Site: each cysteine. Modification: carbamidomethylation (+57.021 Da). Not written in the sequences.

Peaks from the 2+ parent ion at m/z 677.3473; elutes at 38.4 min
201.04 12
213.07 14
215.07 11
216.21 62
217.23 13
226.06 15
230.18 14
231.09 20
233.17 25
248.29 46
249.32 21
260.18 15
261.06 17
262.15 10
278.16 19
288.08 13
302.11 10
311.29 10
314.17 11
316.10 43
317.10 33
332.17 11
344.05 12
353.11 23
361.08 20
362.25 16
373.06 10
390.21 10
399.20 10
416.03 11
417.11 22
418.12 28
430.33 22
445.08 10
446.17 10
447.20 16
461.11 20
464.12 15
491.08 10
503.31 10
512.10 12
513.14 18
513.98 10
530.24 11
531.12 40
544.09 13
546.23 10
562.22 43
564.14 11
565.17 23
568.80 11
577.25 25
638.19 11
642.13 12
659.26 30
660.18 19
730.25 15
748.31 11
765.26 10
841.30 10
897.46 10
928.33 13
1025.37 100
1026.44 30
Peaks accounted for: 278.16 y2 +MK, 464.12 y3 +W, 565.17 y4 +T, 841.30 y6 +FE, 928.33 y7 +S, 1025.37 y8 +P, 577.25 y9++ +K, 201.04 b2 +LS, 261.06 y2-NH3, 446.17 y3-H2O, 513.14 b5 or y8++, 1026.44 y8 isotope
Candidate sequences:
1. LSKPSFETWMK (confidence 99%)
Molecular formula: C63H96N14O17S
Theoretical neutral mass: 1352.6799 Da
Precursor error: +0.1 ppm
Matched intensity: 24%
Bonds covered: 7 of 10
Organism: Bacillus subtilis
Stretches of unproven order: L1-S2, F6-E7, M10-K11

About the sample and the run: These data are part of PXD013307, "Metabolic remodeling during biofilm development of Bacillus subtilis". Source species: Bacillus subtilis subsp. subtilis NCIB 3610 = ATCC 6051 = DSM 10. Conditions of this sample: strain: NCIB 3610; material: pellicle biofilm cells; time: 32 h. Proteins were digested with trypsin. Fragment ions were generated by HCD. Fragment m/z values are accurate only to about 0.5.